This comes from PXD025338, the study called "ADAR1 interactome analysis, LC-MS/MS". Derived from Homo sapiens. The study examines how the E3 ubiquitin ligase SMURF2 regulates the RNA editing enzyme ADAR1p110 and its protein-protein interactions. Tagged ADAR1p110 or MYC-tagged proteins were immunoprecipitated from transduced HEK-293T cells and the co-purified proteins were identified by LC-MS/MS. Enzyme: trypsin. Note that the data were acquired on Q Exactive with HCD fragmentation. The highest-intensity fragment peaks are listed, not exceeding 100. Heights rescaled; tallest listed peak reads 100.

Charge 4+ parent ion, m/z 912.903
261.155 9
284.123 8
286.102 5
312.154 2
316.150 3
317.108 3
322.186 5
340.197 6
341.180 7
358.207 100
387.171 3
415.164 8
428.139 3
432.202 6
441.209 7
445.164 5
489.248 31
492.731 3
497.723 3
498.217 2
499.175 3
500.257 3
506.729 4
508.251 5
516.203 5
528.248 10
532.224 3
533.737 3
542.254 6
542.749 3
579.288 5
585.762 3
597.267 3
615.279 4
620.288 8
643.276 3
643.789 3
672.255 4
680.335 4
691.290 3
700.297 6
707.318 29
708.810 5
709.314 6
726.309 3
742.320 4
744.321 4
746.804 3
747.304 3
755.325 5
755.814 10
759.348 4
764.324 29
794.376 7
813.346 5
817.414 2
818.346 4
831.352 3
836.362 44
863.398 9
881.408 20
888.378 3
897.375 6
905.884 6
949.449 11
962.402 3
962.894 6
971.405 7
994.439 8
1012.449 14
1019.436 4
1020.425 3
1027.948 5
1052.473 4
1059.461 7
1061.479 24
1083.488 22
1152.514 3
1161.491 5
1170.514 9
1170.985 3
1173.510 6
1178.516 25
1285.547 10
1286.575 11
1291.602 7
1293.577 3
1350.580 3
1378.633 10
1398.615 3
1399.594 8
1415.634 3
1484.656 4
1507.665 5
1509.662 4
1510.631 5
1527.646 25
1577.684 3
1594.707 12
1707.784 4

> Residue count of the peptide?
Number of residues: 34.

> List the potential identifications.
ALHGEATNSMASDNQPEGMISESLDNLESMMPNK (almost certain)

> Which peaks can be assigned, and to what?
y_2	261.155
int. PEG	284.123
int. SLD	316.150
int. SDN	317.108
b_3	322.186
y_3-H2O	340.197
y_3-NH3	341.180
y_3	358.207
int. PEGM	415.164
b_9-H2O++	432.202
b_9++	441.209
int. SDNQ	445.164
y_4	489.248
b_10-H2O++	497.723
b_10-NH3++	498.217
b_10++	506.729
b_5	508.251
int. PEGMI	528.248
b_11-NH3++	533.737
b_6	579.288
b_12++	585.762
int. PEGMIS	615.279
y_5	620.288
b_13++	643.276
b_7	680.335
b_14-H2O++	691.290
b_14++	700.297
y_6	707.318
b_15-H2O++	755.325
b_15-NH3++	755.814
b_15++	764.324
b_8	794.376
y_7-H2O	818.346
y_7	836.362
b_9-H2O	863.398
b_9	881.408
b_18-NH3++	897.375
b_18++	905.884
y_8	949.449
b_19-H2O++	962.402
b_19-NH3++	962.894
b_19++	971.405
b_10-H2O	994.439
b_10	1012.449
b_20-NH3++	1019.436
b_20++	1027.948
y_19-H2O++	1052.473
y_19++	1061.479
b_11	1083.488
b_12-H2O	1152.514
y_10-NH3	1161.491
b_12	1170.514
b_23-NH3++	1170.985
y_10	1178.516
b_13	1285.547
y_11	1291.602
b_26++	1350.580
y_12	1378.633
b_27-NH3++	1398.615
b_14	1399.594
y_13	1507.665
b_15-NH3	1510.631
b_15	1527.646
y_14-NH3	1577.684
y_14	1594.707
y_15	1707.784